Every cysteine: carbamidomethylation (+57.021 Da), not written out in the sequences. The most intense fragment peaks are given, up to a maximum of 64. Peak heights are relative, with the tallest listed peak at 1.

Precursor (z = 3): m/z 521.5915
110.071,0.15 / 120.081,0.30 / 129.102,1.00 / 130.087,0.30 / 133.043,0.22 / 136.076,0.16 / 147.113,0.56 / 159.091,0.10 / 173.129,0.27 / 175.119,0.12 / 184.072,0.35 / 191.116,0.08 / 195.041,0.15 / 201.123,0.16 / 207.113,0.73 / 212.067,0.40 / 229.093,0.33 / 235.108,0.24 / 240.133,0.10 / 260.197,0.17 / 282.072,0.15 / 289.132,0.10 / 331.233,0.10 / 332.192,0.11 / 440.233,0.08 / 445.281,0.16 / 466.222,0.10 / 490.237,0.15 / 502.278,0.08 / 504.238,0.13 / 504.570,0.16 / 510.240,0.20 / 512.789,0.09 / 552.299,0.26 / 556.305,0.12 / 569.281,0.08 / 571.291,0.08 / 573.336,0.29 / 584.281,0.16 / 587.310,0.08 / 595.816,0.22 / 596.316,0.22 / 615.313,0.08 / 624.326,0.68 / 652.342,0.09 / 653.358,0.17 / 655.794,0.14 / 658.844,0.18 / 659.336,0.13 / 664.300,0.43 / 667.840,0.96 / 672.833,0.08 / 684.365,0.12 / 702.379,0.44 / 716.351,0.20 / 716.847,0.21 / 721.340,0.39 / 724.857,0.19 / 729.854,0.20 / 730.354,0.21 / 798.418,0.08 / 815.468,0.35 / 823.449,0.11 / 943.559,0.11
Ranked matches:
1. NNSGSCKLEQNALK, probability 99%
Formula: C62H107N21O24S; Calculated mass: 1561.7519 Da; Error: +0.5 ppm; Matched intensity: 53%; Bonds covered: 13 of 13; Observed mass: 1561.753 Da; Order not shown by the fragments: none
Fragment assignments:
129.102,y1-H2O
130.087,y1-NH3
133.043,imm C(cam)
147.113,y1
212.067,b2-NH3
229.093,b2
260.197,y2
289.132,int CK
331.233,y3
445.281,y4
552.299,y9²⁺
556.305,y5-NH3
573.336,y5
595.816,y10²⁺
596.316,y10²⁺ M+1
624.326,y11²⁺
667.840,y12²⁺
684.365,y6-H2O
702.379,y6
716.351,y13-NH3²⁺
716.847,y13-NH3²⁺ M+1
724.857,y13²⁺
815.468,y7
943.559,y8

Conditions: Conditions of this sample: run type: standard. Fragmented using HCD. The sample consists of synthetic peptides.